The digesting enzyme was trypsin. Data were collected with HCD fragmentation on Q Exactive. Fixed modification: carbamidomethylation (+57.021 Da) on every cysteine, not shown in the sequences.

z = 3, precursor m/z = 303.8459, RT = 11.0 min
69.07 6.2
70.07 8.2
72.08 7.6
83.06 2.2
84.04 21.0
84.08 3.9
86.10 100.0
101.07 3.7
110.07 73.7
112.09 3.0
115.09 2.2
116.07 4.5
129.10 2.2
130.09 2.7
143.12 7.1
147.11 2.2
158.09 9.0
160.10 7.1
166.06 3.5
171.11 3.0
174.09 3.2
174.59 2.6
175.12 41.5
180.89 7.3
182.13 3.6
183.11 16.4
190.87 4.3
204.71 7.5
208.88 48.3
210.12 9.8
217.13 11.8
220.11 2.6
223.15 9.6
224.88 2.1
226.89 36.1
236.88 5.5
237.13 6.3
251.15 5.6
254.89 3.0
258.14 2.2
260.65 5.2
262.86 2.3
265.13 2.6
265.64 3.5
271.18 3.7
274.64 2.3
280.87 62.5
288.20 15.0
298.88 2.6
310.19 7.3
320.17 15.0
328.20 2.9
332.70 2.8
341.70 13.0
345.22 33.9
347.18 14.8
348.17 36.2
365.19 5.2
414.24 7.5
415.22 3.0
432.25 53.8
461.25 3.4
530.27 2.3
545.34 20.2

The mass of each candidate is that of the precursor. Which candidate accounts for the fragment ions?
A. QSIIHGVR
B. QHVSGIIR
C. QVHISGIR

C

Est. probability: 99%
Peaks accounted for:
  72.08 imm V
  84.04 imm Q-NH3
  86.10 imm L/I
  101.07 a1
  110.07 imm H
  112.09 imm R-NH3
  143.12 internal GI-CO
  158.09 y1-NH3
  171.11 internal GI
  174.09 b3-H2O++
  174.59 b3-NH3++
  175.12 y1
  210.12 b2-H2O
  223.15 internal HI-CO
  237.13 internal VH
  251.15 internal HI
  258.14 internal ISG
  271.18 y2-NH3
  274.64 b5-NH3++
  288.20 y2
  328.20 y3-NH3
  332.70 y6-H2O++
  341.70 y6++
  345.22 y3
  347.18 b3-H2O
  348.17 b3-NH3
  365.19 b3
  414.24 y4-H2O
  415.22 y4-NH3
  432.25 y4
  461.25 b4-NH3
  545.34 y5